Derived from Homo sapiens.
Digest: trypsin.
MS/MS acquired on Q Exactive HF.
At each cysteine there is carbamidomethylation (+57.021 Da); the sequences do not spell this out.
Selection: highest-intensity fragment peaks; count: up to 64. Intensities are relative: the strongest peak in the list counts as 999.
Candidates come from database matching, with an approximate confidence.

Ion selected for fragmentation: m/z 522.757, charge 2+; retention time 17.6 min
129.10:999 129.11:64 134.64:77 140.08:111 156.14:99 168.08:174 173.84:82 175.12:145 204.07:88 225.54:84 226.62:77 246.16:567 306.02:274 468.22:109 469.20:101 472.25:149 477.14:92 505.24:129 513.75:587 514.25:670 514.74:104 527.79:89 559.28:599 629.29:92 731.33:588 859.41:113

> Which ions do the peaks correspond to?
175.12 = y1 | 246.16 = y2 | 472.25 = y4 | 559.28 = y5 | 731.33 = y7 | 859.41 = y8 | 168.08 = b2-H2O | 468.22 = b5-H2O | 469.20 = b5-NH3 | 513.75 = prec-H2O^2+ | 514.25 = prec-NH3^2+

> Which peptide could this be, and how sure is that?
QGKGDSPEAR (99%)

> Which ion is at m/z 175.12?
The identity of the m/z 175.12 peak is y1: the last residue (R), charge 1+.

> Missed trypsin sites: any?
The peptide has 1, after K3.

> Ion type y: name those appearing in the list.
y1, y2, y4, y5, y7 and y8.

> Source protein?
Vinculin (VCL, P18206), residues 451 to 460.